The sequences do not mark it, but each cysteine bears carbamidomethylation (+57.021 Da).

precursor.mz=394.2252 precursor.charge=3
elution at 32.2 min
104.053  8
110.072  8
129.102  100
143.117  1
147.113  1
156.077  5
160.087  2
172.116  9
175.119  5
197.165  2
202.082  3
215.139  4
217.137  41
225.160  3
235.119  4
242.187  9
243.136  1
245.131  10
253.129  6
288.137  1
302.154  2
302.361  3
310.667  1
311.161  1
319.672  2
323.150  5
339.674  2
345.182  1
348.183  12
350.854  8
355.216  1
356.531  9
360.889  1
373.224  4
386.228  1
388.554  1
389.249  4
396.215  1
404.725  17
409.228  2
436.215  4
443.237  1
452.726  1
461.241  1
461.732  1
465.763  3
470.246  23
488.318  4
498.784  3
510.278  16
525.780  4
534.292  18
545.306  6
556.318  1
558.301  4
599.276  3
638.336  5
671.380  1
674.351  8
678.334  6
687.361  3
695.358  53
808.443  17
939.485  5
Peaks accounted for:
156.077	y1 +H
253.129	y2 +P
409.228	y3 +R
510.278	y4 +T
638.336	y5 +Q
319.672	y5^2
695.358	y6 +G
348.183	y6^2
808.443	y7 +L
404.725	y7^2
939.485	y8 +M
470.246	y8^2
534.292	y9^2 +K
356.531	y9^3
242.187	b2 +LK
373.224	b3 +M
235.119	y2-H2O
310.667	y5-H2O^2
311.161	y5-NH3^2
678.334	y6-NH3
396.215	y7-NH3^2
461.241	y8-H2O^2
461.732	y8-NH3^2
525.780	y9-NH3^2
225.160	b2-NH3
355.216	b3-H2O
388.554	precursor-NH3^3
217.137	int(ML-CO)
245.131	int(ML)
302.154	int(MLG)
443.237	int(GQTR)
104.053	immonium M
110.072	immonium H
ID: LKMLGQTRPH
Confidence in the match: confident, 99%
PTMs: none | Monoisotopic mass: 1179.6546 Da | Precursor error: -0.7 ppm | From protein: Focal adhesion kinase 1 (PTK2, Q05397) | Location: 1043-1052 | Protein's organism: Homo sapiens | Measured neutral mass: 1179.654 Da | Order not fixed by the main ion series: none

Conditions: Origin (species): Homo sapiens. Experimental condition: material: cultured breast cancer cells. Precursor fragmentation: HCD.